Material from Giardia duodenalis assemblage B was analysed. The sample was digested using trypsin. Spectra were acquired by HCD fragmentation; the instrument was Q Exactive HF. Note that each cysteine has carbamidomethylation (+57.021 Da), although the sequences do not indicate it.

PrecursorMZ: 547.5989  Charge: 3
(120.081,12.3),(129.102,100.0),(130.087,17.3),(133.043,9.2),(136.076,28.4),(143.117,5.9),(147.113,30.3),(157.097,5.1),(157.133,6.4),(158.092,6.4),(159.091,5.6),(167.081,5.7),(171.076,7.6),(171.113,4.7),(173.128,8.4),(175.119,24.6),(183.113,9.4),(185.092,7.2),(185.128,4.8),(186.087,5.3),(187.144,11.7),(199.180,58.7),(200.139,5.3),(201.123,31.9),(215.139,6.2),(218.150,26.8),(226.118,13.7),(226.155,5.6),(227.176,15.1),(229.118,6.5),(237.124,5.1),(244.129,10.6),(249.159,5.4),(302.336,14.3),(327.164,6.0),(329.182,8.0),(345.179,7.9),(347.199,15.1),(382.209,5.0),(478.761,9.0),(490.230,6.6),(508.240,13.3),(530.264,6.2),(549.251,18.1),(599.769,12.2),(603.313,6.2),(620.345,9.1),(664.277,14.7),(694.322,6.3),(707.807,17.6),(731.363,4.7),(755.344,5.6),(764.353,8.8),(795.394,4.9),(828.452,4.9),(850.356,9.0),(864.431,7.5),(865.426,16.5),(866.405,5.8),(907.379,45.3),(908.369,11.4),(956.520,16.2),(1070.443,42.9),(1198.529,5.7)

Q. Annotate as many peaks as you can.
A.
mz,ion
147.113,y1+
218.150,y2+
549.251,y5+
664.277,y6+
850.356,y7+
907.379,y8+
1070.443,y9+
1198.529,y10+
599.769,y10++
707.807,y12++
764.353,y13++
227.176,b2+
129.102,y1-H2O+
130.087,y1-NH3+
200.139,y2-H2O+
201.123,y2-NH3+
329.182,y3-H2O+
755.344,y13-H2O++
199.180,a2+
187.144,int(LT-CO)
215.139,int(LT)
244.129,int(DK)
327.164,int(TDK-H2O)
345.179,int(TDK)
508.240,int(TDKY)
136.076,immonium Y
159.091,immonium W

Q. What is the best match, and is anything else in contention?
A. ILTDKYGWDSDEAK
Confidence: 0.99

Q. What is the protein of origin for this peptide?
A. Protein Translation Elongation factor 2 (EF-2) (QR46_1356, A0A132NX19), residues 670 to 683.